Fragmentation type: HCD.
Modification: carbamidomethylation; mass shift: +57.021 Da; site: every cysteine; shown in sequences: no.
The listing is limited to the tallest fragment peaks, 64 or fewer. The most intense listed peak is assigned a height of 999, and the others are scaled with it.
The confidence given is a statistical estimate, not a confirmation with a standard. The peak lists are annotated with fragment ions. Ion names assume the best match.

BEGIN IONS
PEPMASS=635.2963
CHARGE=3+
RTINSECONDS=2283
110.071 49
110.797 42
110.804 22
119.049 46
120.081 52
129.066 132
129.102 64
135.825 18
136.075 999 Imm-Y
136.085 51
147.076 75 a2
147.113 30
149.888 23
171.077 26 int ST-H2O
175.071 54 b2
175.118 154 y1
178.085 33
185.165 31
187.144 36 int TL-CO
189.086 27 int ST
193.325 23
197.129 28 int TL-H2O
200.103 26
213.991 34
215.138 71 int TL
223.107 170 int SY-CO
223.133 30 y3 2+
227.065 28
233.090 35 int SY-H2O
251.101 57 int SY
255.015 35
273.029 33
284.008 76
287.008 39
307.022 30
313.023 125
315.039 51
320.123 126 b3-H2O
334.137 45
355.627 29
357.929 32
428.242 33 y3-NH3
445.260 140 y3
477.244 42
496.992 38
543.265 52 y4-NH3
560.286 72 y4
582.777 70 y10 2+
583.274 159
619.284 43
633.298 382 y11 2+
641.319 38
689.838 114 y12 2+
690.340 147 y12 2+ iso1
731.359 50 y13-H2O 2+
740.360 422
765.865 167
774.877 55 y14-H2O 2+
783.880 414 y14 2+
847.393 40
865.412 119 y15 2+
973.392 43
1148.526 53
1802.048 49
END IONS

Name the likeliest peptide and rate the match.
SSYSTLTGSLTMDDNRR, 0.99

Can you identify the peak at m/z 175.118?
The ion observed at m/z 175.118 is y1. It represents the last residue (R), charge 1+.

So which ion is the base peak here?
m/z: 136.075 | Ion: Imm-Y | Description: the immonium ion of tyrosine

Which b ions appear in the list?
b2.

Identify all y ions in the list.
y1, y3, y4, y10, y11, y12, y14 and y15.